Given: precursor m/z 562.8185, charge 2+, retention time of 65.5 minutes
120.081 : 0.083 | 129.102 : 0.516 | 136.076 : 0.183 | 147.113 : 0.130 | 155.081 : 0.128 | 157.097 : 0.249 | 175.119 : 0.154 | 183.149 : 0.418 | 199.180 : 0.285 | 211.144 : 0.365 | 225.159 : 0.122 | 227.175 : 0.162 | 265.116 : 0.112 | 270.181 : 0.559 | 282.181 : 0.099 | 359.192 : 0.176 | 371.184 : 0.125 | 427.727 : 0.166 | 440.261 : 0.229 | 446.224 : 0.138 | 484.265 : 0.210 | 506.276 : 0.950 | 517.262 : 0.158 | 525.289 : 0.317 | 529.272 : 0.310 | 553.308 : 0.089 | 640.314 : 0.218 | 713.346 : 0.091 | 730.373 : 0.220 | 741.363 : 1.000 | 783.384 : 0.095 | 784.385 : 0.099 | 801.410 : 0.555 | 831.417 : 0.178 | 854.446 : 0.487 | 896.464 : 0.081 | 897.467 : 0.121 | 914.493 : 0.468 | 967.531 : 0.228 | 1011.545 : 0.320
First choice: IPLANVASPDK
Match confidence: high, 99%
Error: -1.1 ppm
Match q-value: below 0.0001
Precursor neutral mass: 1123.622 Da
Order not fixed by the main ion series: N5-V6, P9-D10
Peak identities: 129.102 (y1-H2O); 147.113 (y1); 183.149 (a2); 211.144 (b2); 282.181 (int(PLA)); 359.192 (y3); 446.224 (y4); 506.276 (y10++); 517.262 (y5); 713.346 (y7-NH3); 730.373 (y7); 784.385 (y8-NH3); 801.410 (y8); 897.467 (y9-NH3); 914.493 (y9); 1011.545 (y10)

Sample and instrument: For digestion, trypsin was used. How were the spectra acquired? On Orbitrap Exploris 480, using HCD.